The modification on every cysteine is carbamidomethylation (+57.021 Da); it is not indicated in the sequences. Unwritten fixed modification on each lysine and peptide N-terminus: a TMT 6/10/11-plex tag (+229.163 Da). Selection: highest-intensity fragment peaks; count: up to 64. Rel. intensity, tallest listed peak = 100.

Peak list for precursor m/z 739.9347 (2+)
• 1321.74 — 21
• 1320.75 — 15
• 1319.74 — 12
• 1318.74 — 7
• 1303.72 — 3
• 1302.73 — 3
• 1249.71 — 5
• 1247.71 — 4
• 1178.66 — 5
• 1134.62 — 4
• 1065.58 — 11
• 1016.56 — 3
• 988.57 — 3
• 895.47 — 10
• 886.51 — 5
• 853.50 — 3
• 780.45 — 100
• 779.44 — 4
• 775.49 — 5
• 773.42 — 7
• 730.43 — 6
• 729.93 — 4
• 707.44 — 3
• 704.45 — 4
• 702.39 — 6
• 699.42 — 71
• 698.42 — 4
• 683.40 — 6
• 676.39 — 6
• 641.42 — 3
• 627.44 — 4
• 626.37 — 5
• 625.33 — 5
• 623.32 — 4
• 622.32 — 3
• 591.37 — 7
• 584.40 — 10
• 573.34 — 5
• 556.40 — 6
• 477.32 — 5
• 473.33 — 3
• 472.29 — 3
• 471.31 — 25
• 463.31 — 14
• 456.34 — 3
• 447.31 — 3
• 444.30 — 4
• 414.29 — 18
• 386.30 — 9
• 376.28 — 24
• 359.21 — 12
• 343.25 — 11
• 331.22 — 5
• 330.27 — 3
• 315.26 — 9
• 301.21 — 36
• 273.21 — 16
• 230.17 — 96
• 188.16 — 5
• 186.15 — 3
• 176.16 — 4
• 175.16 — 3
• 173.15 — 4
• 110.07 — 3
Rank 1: AIGIDPGYSK - very high
Matched intensity: 66%; Protein: Small glutamine-rich tetratricopeptide repeat-containing protein alpha (Sgta, O70593); Position in protein: 151-160; Observed mass: 1477.855 Da
Assignments: 230.17 intact tag, 273.21 a1, 301.21 b1, 376.28 y1, 386.30 a2, 414.29 b2, 463.31 y2, 471.31 b3, 556.40 a4, 584.40 b4, 626.37 y3, 683.40 y4, 699.42 b5, 780.45 y5, 853.50 b7, 895.47 y6, 988.57 a8, 1016.56 b8, 1065.58 y8, 1178.66 y9

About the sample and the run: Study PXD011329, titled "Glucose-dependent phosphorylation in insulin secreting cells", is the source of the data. The biological source of the sample is Rattus norvegicus. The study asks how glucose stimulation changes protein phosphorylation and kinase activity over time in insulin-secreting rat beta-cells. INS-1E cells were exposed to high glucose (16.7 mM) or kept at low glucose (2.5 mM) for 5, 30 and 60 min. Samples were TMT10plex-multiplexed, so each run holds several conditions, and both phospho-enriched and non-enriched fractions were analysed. Digestion protease: trypsin. Spectra from LTQ Orbitrap Elite.